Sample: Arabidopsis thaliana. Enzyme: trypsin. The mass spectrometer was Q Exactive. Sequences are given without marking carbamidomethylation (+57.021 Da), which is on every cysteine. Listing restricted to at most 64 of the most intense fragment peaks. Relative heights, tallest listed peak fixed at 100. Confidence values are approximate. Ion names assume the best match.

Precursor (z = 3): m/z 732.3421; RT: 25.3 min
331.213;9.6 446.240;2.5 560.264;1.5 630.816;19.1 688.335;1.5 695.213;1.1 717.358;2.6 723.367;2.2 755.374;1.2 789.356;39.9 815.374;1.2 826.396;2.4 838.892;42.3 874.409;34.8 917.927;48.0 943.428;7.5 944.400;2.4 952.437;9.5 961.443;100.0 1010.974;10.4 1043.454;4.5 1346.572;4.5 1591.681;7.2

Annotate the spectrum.
331.213: y_3 | 446.240: y_4 | 717.358: y_6 | 961.443: y_8 | 630.816: y_11^2+ | 688.335: y_12^2+ | 789.356: y_14^2+ | 838.892: y_15^2+ | 874.409: y_16^2+ | 917.927: y_17^2+ | 1010.974: y_19^2+ | 815.374: y_7-NH3 | 943.428: y_8-H2O | 944.400: y_8-NH3 | 952.437: y_18-H2O^2+

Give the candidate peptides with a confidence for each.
{"SSVSSAVDSDSLVEDRDDVGR": "very high"}

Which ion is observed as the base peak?
Ion y_8 is the peak at m/z 961.443: the last 8 residues (EDRDDVGR), charge 1+.

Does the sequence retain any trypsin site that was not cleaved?
1, namely after R16.